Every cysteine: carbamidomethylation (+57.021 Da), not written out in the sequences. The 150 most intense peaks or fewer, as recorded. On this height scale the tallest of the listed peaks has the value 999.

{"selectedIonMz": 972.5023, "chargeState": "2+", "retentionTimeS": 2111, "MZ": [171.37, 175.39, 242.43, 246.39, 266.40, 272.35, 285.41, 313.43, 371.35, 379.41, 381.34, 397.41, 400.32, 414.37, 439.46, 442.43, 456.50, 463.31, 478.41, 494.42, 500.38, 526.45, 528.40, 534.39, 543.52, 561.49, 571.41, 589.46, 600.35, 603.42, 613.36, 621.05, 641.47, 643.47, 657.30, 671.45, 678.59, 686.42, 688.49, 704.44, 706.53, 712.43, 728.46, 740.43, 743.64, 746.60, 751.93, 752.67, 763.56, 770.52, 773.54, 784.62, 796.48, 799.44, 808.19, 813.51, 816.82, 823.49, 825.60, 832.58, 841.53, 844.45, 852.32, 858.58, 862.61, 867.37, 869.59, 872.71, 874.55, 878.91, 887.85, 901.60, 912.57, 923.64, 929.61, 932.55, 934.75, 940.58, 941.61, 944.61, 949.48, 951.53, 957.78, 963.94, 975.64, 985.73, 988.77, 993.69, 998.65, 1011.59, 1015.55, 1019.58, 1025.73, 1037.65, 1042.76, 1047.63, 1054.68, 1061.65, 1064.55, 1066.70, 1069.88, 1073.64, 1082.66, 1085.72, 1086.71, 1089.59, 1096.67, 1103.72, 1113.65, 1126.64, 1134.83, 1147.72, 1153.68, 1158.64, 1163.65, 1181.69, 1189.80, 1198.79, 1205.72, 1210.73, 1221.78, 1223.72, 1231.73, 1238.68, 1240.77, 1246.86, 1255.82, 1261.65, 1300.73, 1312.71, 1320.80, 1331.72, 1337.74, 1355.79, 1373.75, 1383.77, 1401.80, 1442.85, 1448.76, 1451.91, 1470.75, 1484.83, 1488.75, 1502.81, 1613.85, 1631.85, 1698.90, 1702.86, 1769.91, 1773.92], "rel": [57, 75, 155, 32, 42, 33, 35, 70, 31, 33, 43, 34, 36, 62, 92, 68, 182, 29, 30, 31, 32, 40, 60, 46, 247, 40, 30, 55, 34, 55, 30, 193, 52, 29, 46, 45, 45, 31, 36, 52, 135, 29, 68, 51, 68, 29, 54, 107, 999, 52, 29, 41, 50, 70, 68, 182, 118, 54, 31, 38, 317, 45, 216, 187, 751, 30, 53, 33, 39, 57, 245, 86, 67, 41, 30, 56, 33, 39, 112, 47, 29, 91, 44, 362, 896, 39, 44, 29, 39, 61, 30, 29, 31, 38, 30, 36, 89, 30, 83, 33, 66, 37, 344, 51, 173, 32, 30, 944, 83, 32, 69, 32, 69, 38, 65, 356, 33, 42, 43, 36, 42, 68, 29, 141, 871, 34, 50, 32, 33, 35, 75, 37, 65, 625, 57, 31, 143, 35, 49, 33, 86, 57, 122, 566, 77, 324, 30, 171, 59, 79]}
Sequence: GLAAEFDHQLVGYSPLAR (prob. 0.99)
PTMs: none; Calculated mass: 1942.9901 Da; Intensity explained: 73%; Observed mass: 1942.990 Da
Peak labels: 242.43 b3, 246.39 y2, 313.43 b4, 414.37 a5, 439.46 y4-NH3, 442.43 b5, 456.50 y4, 526.45 y5-NH3, 543.52 y5, 561.49 a6, 571.41 b6-H2O, 589.46 b6, 621.05 y11^2, 686.42 b7-H2O, 688.49 y6-H2O, 704.44 b7, 706.53 y6, 763.56 y7, 813.51 a8, 816.82 y14^2, 823.49 b8-H2O, 841.53 b8, 852.32 y15^2, 862.61 y8, 887.85 y16^2, 941.61 a9, 951.53 b9-H2O, 963.94 precursor-H2O^2, 975.64 y9, 1054.68 a10, 1064.55 b10-H2O, 1082.66 b10, 1085.72 y10-H2O, 1086.71 y10-NH3, 1103.72 y10, 1153.68 a11, 1163.65 b11-H2O, 1181.69 b11, 1210.73 a12, 1221.78 b12-NH3, 1223.72 y11-NH3, 1238.68 b12, 1240.77 y11, 1355.79 y12, 1373.75 a13, 1383.77 b13-H2O, 1401.80 b13, 1470.75 b14-H2O, 1484.83 y13-H2O, 1488.75 b14, 1502.81 y13, 1631.85 y14, 1698.90 b16, 1702.86 y15, 1769.91 b17, 1773.92 y16

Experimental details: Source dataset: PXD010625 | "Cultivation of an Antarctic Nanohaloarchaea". Sample conditions: run type: fraction series; organism: Candidatus Nanohaloarchaeum antarcticus with Halorubrum lacusprofundi (enrichment co-culture); material: cells (whole cell protein extract); extract: SDS-PAGE gel slice, in-gel trypsin digest; fraction: gel slice below 52 kDa. The proteins had been digested by trypsin. Mass spectrometer: Orbitrap Fusion Lumos. Expect fragment mass errors of up to 0.5 m/z.